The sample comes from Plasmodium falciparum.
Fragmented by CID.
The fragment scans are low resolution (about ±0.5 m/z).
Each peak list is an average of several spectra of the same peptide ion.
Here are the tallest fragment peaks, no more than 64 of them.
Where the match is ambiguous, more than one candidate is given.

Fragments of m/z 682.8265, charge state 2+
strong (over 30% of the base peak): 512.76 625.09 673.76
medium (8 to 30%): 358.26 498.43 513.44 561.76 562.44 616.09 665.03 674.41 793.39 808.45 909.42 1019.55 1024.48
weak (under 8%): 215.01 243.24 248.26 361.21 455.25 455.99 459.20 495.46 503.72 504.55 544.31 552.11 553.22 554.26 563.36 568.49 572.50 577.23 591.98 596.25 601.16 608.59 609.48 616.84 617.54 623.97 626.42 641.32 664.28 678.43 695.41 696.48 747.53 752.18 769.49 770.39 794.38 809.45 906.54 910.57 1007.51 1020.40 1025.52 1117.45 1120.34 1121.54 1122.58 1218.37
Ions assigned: b2 = 243.24, y2 = 248.26, b3 = 358.26, y3 = 361.21, b4 = 459.20, y4 = 498.43, y9-H3PO4²⁺ = 512.76, a5 = 544.31, b5-H2O = 554.26, y9²⁺ = 561.76, b5 = 572.50, b6-H3PO4 = 641.32, precursor-H2O²⁺ = 673.76, y6-H3PO4 = 695.41, y6-H3PO4 M+1 = 696.48, b7-H3PO4 = 769.49, b7-H3PO4 M+1 = 770.39, y6 = 793.39, y6 M+1 = 794.38, y7-H3PO4 = 808.45, y7-H3PO4 M+1 = 809.45, y8-H3PO4 = 909.42, y8-H3PO4 M+1 = 910.57, y8 = 1007.51, b9-H3PO4 = 1019.55, b9-H3PO4 M+1 = 1020.40, y9-H3PO4 = 1024.48, y9-H3PO4 M+1 = 1025.52, b9 = 1117.45
Candidate: LEDTLS(+79.97)QHITK - firm
Modified residues: phosphorylation on S6 | Backbone bonds with an ion: 7 of 10 | Protein match: Zinc transporter ZIP1 (ZIP1, C6KST8) | Protein's organism: Plasmodium falciparum | Stretches of unproven order: L1-E2, S6-Q7, T10-K11